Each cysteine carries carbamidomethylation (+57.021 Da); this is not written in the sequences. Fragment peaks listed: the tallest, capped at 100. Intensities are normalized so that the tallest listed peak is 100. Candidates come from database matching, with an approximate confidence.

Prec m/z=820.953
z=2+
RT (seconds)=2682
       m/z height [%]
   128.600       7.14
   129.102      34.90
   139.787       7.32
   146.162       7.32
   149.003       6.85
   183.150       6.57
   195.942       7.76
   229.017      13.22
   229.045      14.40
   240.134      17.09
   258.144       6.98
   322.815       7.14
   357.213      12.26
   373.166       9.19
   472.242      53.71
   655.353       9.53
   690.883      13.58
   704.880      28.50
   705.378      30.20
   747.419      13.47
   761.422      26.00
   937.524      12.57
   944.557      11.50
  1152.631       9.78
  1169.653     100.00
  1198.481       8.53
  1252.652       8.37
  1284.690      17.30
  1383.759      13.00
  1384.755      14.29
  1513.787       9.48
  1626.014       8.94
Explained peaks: y9 944.557, y11 1169.653, y12 1284.690, y13 1383.759, b2 258.144, b3 357.213, b4 472.242, b11 1252.652, b12++ 655.353, b13++ 704.880, b14++ 761.422, y11-NH3 1152.631, b2-H2O 240.134, b13++ M+1 705.378, y13 M+1 1384.755
Candidates:
#1 KEVDPQGQRTIGVIT, almost certain
Elemental formula: C70H121N21O24
Cleavages seen: 8 of 14
Species: Homo sapiens
Neutral mass: 1639.891 Da

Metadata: Source species: Homo sapiens. Sample details: material: frontal cortex; clinical group: Alzheimer's disease. Enzymatic digestion was performed using Lys-N. Instrument: Orbitrap Eclipse (fragmentation by HCD).